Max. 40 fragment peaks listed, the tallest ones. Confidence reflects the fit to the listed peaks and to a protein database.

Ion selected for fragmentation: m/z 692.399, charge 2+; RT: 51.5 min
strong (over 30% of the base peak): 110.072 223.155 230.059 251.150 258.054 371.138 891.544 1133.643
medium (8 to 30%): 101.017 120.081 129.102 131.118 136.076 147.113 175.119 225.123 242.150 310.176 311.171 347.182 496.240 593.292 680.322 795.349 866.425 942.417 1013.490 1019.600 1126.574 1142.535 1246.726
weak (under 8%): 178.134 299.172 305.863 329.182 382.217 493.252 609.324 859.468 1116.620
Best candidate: HLNQPFIFVLR
Match probability: 99%
PTMs: none; Calculated mass: 1382.7823 Da; Share of listed intensity explained: 40%; Bonds covered: 5 of 10; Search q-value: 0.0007; Observed mass: 1382.783 Da; Termini: one end was not made by the enzyme
Fragment ions: 175.119 [y1]; 891.544 [y7]; 1019.600 [y8]; 1133.643 [y9]; 1246.726 [y10]; 251.150 [b2]; 493.252 [b4]; 1116.620 [y9-NH3]; 347.182 [b3-H2O]; 223.155 [a2]; 110.072 [imm H]; 120.081 [imm F]

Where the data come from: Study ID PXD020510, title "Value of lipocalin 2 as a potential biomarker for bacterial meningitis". Taxon: Homo sapiens. The sample: material: cerebrospinal fluid. Digestion: trypsin. Acquisition was done on Q Exactive HF.